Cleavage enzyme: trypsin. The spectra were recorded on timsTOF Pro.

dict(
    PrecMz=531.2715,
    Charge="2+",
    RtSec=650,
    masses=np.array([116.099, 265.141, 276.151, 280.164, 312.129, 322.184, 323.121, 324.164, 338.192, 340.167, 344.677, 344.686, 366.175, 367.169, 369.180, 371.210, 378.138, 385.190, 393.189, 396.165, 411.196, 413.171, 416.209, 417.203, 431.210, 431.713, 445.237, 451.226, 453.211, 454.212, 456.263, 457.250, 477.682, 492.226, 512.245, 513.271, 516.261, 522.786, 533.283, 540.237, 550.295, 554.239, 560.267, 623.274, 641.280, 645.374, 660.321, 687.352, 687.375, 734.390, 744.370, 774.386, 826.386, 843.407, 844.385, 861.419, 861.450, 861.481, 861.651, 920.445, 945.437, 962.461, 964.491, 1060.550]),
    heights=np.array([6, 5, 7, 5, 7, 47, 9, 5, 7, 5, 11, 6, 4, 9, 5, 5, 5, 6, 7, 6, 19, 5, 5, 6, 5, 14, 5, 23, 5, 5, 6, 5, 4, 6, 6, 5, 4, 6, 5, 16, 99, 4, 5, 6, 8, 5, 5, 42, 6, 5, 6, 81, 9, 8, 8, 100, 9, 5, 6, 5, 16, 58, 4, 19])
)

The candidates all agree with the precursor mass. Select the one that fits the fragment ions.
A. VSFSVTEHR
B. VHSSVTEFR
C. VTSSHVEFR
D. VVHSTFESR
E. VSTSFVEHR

(C)

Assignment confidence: 99%
Explained peaks: 861.419 y7, 550.295 y4, 774.386 y6, 962.461 y8, 322.184 y2, 687.352 y5, 451.226 y3, 411.196 internal SSHV, 945.437 y8-NH3, 844.385 y7-NH3, 843.407 y7-H2O, 312.129 internal SSH, 512.245 b5, 324.164 internal SHV, 431.210 y7++, 366.175 internal HVE